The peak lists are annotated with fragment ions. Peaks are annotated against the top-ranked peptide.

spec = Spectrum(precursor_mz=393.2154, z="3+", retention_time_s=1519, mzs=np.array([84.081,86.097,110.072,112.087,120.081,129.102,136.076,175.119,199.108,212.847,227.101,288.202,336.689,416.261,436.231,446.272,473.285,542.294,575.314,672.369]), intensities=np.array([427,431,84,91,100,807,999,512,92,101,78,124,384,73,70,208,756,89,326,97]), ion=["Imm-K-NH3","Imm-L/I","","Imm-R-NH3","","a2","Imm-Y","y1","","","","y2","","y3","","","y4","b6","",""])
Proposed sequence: GVKAEGYGQLR
ID confidence: very high
Elemental formula: C51H84N16O16; Theoretical neutral mass: 1176.6251 Da; Intensity explained: 74%; Bonds covered: 5 of 10; Precursor neutral mass: 1176.624 Da; Order not shown by the fragments: G1-G6

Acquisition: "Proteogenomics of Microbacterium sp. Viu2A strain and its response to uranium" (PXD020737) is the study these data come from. Sample source (organism): Microbacterium sp. The sample: strain: Viu2A. Enzyme used for proteolysis: trypsin. Spectra from Q Exactive HF.